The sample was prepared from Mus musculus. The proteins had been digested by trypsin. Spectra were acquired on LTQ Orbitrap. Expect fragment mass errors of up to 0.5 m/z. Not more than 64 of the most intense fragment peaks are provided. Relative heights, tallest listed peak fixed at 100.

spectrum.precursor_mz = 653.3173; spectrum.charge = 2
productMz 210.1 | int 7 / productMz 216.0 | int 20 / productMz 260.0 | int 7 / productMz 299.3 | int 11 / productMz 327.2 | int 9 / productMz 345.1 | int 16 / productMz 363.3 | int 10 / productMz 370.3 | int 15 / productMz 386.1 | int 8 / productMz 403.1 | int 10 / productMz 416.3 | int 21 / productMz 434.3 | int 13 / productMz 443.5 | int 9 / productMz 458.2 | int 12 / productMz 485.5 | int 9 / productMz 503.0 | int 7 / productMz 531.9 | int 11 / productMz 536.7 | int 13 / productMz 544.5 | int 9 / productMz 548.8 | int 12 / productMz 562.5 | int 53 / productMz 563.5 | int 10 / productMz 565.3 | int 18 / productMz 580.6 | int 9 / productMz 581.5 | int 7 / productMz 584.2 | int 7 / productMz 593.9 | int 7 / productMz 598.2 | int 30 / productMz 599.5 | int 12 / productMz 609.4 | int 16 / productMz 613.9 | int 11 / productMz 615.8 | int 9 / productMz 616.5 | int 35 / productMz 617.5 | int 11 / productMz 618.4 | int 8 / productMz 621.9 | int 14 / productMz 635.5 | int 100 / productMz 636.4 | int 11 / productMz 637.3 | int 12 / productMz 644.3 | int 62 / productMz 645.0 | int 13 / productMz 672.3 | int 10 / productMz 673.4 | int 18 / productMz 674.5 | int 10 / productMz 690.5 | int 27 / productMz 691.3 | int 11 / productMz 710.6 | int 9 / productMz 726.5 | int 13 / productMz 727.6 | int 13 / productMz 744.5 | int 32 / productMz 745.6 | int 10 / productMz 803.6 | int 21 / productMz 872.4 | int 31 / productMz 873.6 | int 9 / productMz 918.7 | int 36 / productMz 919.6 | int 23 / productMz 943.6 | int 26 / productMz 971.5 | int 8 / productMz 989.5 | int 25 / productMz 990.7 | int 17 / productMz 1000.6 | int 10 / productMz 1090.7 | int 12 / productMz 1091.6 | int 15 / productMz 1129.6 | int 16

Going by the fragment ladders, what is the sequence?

Precursor m/z 653.3173 at 2+ works out to 1304.620 Da neutral mass.

Starting from water plus a proton (19.018), the y series reads from the C-terminus:
y? 363.3: +344.3 = a stretch of undetermined residues
y? 434.3: +71.0 = A
y? 562.5: +128.2 = K/Q
y? 690.5: +128.0 = K/Q
y? 803.6: +113.1 = L/I
y? 918.7: +115.1 = D
y? 989.5: +70.8 = A
y? 1090.7: +101.2 = T
MH+ exceeds the last y ion by 214.9, corresponding to possibly K/Q + S, or N + T

b series, N-terminal end first, starting from the mass of a proton (1.007):
b? 616.5: +615.5 = a stretch of undetermined residues
b? 744.5: +128.0 = K/Q
b? 943.6: +199.1 = possibly A + K/Q
b? 1000.6: +57.0 = G
b? 1129.6: +129.0 = E
What is left from the last b ion to MH+ less water: 158.0 = possibly A + S, or G + T

Result: {214.9}TADL(K/Q)(K/Q)AGE{158.0}, incomplete where a mass is shown. Each L may be isoleucine.

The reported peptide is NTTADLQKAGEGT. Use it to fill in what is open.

The gap of 214.9 is NT, calculated 215.091.
The gap of 158.0 is GT, calculated 158.069.
The peptide's calculated mass is 1304.621 Da.

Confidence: near certain
Fragment matches:
363.3,y4
434.3,y5
562.5,y6
690.5,y7
803.6,y8
918.7,y9
989.5,y10
1090.7,y11
616.5,b6
744.5,b7
943.6,b9
1000.6,b10
1129.6,b11
593.9,b12++
416.3,y5-H2O
673.4,y7-NH3
971.5,y10-H2O
299.3,b3-H2O
370.3,b4-H2O
599.5,b6-NH3
726.5,b7-H2O
644.3,precursor-H2O++
563.5,y6 13C
617.5,b6 13C
674.5,y7-NH3 13C
691.3,y7 13C
745.6,b7 13C
919.6,y9 13C
990.7,y10 13C